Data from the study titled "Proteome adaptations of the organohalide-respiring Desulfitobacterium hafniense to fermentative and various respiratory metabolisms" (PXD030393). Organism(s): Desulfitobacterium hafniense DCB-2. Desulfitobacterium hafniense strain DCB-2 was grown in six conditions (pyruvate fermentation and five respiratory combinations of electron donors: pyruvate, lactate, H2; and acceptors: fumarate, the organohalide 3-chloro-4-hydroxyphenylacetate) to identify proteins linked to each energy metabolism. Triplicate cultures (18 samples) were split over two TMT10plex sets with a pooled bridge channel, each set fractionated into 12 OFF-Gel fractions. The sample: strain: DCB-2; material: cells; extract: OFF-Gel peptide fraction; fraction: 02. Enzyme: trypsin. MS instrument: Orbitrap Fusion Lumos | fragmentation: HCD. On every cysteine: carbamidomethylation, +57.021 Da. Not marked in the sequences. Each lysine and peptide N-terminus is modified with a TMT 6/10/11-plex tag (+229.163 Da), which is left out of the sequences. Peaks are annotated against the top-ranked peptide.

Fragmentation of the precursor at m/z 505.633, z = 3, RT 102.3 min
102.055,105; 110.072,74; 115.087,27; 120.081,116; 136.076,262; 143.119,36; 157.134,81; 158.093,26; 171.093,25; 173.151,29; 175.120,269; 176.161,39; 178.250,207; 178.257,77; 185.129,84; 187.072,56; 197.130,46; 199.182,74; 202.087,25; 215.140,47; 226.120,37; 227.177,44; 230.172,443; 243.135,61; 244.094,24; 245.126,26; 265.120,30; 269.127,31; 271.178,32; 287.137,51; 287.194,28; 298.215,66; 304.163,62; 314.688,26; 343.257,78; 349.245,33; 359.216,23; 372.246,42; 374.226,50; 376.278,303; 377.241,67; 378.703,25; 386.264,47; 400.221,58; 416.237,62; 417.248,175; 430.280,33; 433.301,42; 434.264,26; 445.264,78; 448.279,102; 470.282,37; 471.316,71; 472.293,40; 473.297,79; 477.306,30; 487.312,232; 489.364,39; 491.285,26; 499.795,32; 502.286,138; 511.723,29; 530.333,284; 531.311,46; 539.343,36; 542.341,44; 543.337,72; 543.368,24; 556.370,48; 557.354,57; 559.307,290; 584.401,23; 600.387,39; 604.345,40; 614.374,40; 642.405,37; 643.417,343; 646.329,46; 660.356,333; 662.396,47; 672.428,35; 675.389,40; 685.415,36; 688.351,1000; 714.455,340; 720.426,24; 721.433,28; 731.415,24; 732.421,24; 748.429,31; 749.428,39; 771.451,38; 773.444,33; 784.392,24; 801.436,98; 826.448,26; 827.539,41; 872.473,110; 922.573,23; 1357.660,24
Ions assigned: y1 at 175.120; y2 at 304.163; y3 at 417.248; y4 at 530.333; y5 at 643.417; y6 at 714.455; y7 at 827.539; b1 at 287.194; b2 at 374.226; b3 at 445.264; b4 at 502.286; b5 at 559.307; b6 at 688.351; b7 at 801.436; b8 at 872.473; y1-NH3 at 158.093; y2-NH3 at 287.137; y3-NH3 at 400.221; y8-NH3²⁺ at 470.282; a5 at 531.311; a6 at 660.356; a7 at 773.444; internal IA-CO at 157.134; internal IA at 185.129; internal GE at 187.072; internal LL-CO at 199.182; internal EI-CO at 215.140; internal LL at 227.177; internal EI at 243.135; internal GGE at 244.094; internal IAL at 298.215; immonium E at 102.055; tag ion at 230.172
Top hit: GSAGGEIALLLER, secure
Mods: only the fixed ones
Formula: C63[13C]4H116N17[15N]O21
Theoretical neutral mass: 1513.8667 Da
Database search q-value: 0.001
Organism: Desulfitobacterium hafniense
Order not fixed by the main ion series: none
Likely also present: ALEVEAAGLAALR [z=3] - y4 at 430.280; b3 at 543.337; y5 at 543.368; y6 at 600.387; b4 at 642.405; b5 at 771.451